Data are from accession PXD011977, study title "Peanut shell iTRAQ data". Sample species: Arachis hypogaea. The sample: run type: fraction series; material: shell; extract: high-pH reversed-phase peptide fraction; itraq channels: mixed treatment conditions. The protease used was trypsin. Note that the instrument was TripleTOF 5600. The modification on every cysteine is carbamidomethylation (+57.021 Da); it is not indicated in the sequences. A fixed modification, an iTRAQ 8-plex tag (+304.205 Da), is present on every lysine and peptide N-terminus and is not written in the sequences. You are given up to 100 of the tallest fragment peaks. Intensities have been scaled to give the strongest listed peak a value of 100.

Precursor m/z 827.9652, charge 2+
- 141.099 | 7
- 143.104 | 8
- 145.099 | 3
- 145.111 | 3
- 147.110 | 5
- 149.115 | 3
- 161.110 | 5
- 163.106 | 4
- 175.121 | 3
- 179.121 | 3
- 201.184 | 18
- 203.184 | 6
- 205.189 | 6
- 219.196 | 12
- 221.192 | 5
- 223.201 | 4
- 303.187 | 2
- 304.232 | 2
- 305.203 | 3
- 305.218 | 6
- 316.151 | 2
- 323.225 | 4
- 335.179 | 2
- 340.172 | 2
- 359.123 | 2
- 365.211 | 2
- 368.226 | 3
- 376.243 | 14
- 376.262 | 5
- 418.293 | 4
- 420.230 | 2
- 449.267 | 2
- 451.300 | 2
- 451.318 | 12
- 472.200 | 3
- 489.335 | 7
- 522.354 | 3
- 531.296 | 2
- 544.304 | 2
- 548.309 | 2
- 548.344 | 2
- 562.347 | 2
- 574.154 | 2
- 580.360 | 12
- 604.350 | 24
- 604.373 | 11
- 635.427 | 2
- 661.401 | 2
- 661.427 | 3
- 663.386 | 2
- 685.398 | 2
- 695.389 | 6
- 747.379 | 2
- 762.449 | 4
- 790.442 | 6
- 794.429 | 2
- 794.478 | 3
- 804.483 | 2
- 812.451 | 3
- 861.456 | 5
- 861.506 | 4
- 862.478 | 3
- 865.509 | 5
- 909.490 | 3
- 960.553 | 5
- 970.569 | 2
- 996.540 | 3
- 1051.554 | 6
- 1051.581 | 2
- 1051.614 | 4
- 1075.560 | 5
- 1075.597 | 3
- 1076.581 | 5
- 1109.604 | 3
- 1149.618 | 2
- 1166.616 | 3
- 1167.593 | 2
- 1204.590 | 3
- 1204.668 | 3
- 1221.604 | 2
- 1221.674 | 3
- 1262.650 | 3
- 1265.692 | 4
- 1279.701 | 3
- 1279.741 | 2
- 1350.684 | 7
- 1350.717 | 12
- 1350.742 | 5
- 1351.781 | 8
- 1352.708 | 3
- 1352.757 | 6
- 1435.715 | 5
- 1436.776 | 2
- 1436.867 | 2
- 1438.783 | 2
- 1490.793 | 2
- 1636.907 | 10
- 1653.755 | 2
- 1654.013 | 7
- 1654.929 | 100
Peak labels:
451.32 y1 +K
580.36 y2 +E
695.39 y3 +D
865.51 y5 +AV
1051.58 y6 +W
1166.62 y7 +D
1279.70 y8 +L
376.24 b1 +A
489.34 b2 +L
604.35 b3 +D
790.44 b4 +W
960.55 b6 +AV
1075.56 b7 +D
562.35 y2-H2O
1262.65 y8-NH3
762.45 a4
1654.93 precursor
Sequences that fit: {"ALDWAVDEK": 0.99}
Matched intensity: 39%; Precursor neutral mass: 1653.916 Da